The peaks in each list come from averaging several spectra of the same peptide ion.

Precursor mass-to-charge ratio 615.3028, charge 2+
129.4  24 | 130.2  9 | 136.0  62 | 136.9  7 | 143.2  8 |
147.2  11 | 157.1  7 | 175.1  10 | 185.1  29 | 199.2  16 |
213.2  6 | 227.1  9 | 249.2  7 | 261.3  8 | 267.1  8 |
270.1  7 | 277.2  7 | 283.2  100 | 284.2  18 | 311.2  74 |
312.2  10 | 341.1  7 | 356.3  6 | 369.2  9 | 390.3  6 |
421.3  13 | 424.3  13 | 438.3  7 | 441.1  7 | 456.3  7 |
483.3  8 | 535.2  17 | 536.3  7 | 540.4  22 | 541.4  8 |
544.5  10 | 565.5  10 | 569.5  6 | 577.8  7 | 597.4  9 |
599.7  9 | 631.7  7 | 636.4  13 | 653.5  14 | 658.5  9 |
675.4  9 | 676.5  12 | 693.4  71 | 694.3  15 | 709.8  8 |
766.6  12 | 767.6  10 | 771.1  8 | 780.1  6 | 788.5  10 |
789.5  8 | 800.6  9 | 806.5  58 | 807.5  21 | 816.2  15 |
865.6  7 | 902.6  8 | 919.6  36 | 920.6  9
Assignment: FYILGTNC(+57.02)NK
Chance of being right: 99%
Modified residues: carbamidomethylation on C8; Monoisotopic mass: 1228.5910 Da; Explained intensity: 54%; Order taken from the database: F1-Y2
Fragment assignments:
  147.2 y1
  261.3 y2
  421.3 y3
  535.2 y4
  636.4 y5
  693.4 y6
  806.5 y7
  919.6 y8
  311.2 b2
  424.3 b3
  675.4 y6-H2O
  283.2 a2
  136.0 imm. Y
  536.3 y4 isotope
  694.3 y6 isotope
  807.5 y7 isotope
  920.6 y8 isotope

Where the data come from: This one is from Zea mays. Peptides were fragmented with HCD. Fragment masses are of low resolution, good to about 0.5 m/z.